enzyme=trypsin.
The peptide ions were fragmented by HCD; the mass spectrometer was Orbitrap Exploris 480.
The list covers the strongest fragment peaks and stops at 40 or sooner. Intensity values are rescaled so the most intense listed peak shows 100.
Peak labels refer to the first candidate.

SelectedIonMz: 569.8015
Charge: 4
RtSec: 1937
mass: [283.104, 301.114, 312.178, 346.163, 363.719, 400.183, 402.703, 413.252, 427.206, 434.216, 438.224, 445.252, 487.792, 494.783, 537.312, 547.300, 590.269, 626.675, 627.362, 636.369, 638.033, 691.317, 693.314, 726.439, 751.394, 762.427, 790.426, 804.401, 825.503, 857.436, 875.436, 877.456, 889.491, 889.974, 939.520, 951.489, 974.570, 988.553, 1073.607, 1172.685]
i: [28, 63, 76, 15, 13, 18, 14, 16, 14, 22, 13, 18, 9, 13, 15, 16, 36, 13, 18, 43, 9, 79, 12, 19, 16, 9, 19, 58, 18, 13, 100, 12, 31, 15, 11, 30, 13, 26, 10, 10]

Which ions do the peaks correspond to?
ion	m/z
b3-18	283.10
b3	301.11
y2	312.18
y5^2+	346.16
b4	400.18
y6^2+	402.70
y3	427.21
y7^2+	438.22
y4	590.27
y5	691.32
y6	804.40
y7	875.44
y16^2+	988.55

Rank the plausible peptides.
1. DGQVVIRPIM(+15.99)YIALTYDHR 0.99

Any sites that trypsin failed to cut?
No missed cleavages.

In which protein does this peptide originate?
Dihydrolipoyllysine-residue succinyltransferase (sucB, A0A7Y4IQQ1), residues 196 to 214.

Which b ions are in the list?
b3 and b4.

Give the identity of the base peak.
Identity of m/z 875.436: y7 - the last 7 residues (ALTYDHR), charge 1+.